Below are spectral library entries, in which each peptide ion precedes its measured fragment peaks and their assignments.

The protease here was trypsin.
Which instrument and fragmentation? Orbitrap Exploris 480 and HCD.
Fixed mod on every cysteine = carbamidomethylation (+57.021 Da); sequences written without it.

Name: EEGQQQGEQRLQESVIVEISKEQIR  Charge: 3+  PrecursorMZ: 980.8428
101.07	8	imm(Q)
108.35	9	?
108.39	7	?
108.98	40	?
109.02	63	?
109.06	47	?
109.10	16	?
129.10	13	?
175.12	19	y(1)
186.09	10	internal-GQ
231.10	7	a(2)
241.08	8	b(2)-H2O
259.09	7	b(2)
315.13	9	internal-EGQ
358.16	7	?
416.26	12	y(3)
426.16	10	b(4)-H2O
437.26	7	y(7) 2+
444.17	8	b(4)
501.78	14	y(8) 2+
545.31	27	y(4)
551.32	23	y(9) 2+
554.22	14	b(5)-H2O
572.23	10	b(5)
607.86	24	y(10) 2+
641.81	6	?
642.30	7	b(11) 2+
657.39	8	y(11) 2+
673.40	29	y(5)
682.28	7	b(6)-H2O
697.33	7	b(12)-H2O 2+
697.83	8	b(12)-H2O 2+ isotope
700.29	9	b(6)
700.91	8	y(12) 2+
706.33	12	b(12) 2+
760.43	73	y(6)
761.85	14	b(13)-H2O 2+
762.34	11	b(13)-NH3 2+
770.85	22	b(13) 2+
796.36	10	?
796.85	13	?
805.37	37	b(14)-H2O 2+
814.37	31	b(14) 2+
833.45	5	?
841.41	13	?
845.89	13	?
846.39	17	?
849.91	11	?
854.90	54	b(15)-H2O 2+
863.90	31	b(15) 2+
873.52	51	y(7)
889.46	5	?
894.81	30	y(23) 3+
911.44	13	b(16)-H2O 2+
920.45	32	b(16) 2+
937.82	8	y(24) 3+
938.49	13	?
961.48	7	b(17)-NH3 2+
962.48	7	?
963.46	10	?
964.04	7	?
964.56	9	?
966.18	6	?
969.18	16	?
969.49	30	?
970.48	17	?
971.95	8	?
974.84	100	prec-H2O 3+
976.48	6	?
1002.56	78	y(8)
1028.09	16	y(17) 2+
1029.07	7	?
1034.50	19	b(18) 2+
1092.60	8	y(18) 2+
1101.63	94	y(9)
1121.12	44	y(19) 2+
1122.60	7	?
1134.55	7	b(20) 2+
1170.52	6	b(10)
1176.63	9	y(20)-NH3 2+
1185.14	27	y(20) 2+
1214.71	71	y(10)
1240.66	8	y(21)-NH3 2+
1249.17	23	y(21) 2+
1263.65	9	?
1264.12	6	?
1265.60	8	b(11)-H2O
1283.61	13	b(11)
1284.59	7	?
1313.78	13	y(11)
1341.75	10	?
1342.22	13	?
1383.76	7	?
1384.22	6	?
1400.82	13	y(12)
1411.68	7	?
1529.85	11	y(13)
1540.69	7	b(13)
1726.81	10	b(15)
1727.78	7	?
Chance of being right: 0.99

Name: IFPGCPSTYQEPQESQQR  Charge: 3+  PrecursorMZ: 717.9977
101.07	22	imm(Q)
102.06	30	imm(E)
110.07	14	?
115.09	31	?
120.08	30	imm(F)
129.07	6	?
129.10	83	?
133.04	15	imm(C(cam))
136.08	58	imm(Y)
145.10	4	?
147.11	7	?
155.12	5	?
157.10	8	internal-PS-CO
173.13	4	?
175.12	16	y(1)
185.09	6	internal-PS
201.12	4	?
217.08	9	internal-ES
226.12	11	internal-PQ
231.10	5	?
233.13	7	?
233.16	26	a(2)
240.10	5	internal-QE-H2O
240.13	4	?
241.08	8	?
243.18	8	?
245.08	7	?
246.13	33	?
248.12	6	?
258.11	11	internal-QE
261.12	5	?
261.16	13	b(2)
274.12	10	?
287.12	6	?
292.13	7	internal-YQ
292.17	7	?
315.11	19	internal-PGC
355.16	5	internal-QEP
389.15	5	?
428.20	14	y(7)-NH3 2+
436.72	65	y(7) 2+
518.27	20	y(4)
559.24	4	?
575.27	9	b(5)
577.26	6	internal-PSTYQ
582.24	8	?
600.25	7	internal-PGCPST
620.31	6	?
630.28	4	y(5)-NH3
647.31	22	y(5)
672.33	4	b(6)
688.31	5	y(11)-H2O 2+
690.36	8	?
692.35	5	?
699.35	6	?
700.35	8	?
706.30	11	internal-PSTYQE
708.81	7	?
709.31	11	?
711.36	7	?
711.68	6	?
713.35	5	?
714.36	9	?
745.30	5	?
758.34	6	y(6)-NH3
759.36	5	b(7)
763.32	7	?
775.37	15	y(6)
789.36	7	y(13) 2+
791.39	5	?
830.37	6	?
854.42	5	y(7)-H2O
855.39	8	y(7)-NH3
860.40	7	b(8)
872.42	100	y(7)
874.42	7	?
876.40	4	?
891.37	10	?
934.46	5	?
937.39	4	?
939.43	5	?
944.42	4	?
946.41	16	y(16) 2+
954.46	4	?
983.45	4	y(8)-H2O
985.42	5	?
1001.47	17	y(8)
1005.46	4	b(9)-H2O
1020.42	16	?
1023.44	9	?
1038.46	4	?
1045.45	7	?
1062.54	4	?
1112.51	5	y(9)-NH3
1129.53	8	y(9)
1151.51	5	b(10)
1159.48	6	?
1160.48	15	?
1175.61	5	?
1280.55	6	b(11)
Chance of being right: 0.99